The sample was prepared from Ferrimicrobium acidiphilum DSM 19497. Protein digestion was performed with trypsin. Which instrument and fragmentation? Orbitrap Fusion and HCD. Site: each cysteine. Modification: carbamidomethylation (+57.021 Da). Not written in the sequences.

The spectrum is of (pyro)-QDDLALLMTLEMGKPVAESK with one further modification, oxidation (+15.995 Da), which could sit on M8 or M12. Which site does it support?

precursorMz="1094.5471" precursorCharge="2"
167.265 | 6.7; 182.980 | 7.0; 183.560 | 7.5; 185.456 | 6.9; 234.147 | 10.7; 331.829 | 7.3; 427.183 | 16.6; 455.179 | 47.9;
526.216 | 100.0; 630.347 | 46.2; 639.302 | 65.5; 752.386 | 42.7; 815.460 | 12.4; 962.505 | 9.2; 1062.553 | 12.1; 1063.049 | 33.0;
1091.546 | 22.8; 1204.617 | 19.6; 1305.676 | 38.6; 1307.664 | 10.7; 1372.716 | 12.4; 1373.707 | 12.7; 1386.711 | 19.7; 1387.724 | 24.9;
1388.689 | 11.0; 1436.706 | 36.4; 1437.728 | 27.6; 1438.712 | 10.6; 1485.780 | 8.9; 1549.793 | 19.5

Site: M12. Peptide: (pyro)-QDDLALLMTLEM(ox)GKPVAESK. Judged by y10 at 1091.546, y11 at 1204.617 and y12 at 1305.676, the fit is to M12 and not to M8.

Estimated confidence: 99%
Ions assigned:
234.15	y2
630.35	y6
815.46	y8
962.51	y9
1091.55	y10
1204.62	y11
1305.68	y12
1436.71	y13
1549.79	y14
455.18	b4
526.22	b5
639.30	b6
752.39	b7
1372.72	y13-CH4SO
427.18	a4
1062.55	p-CH4SO++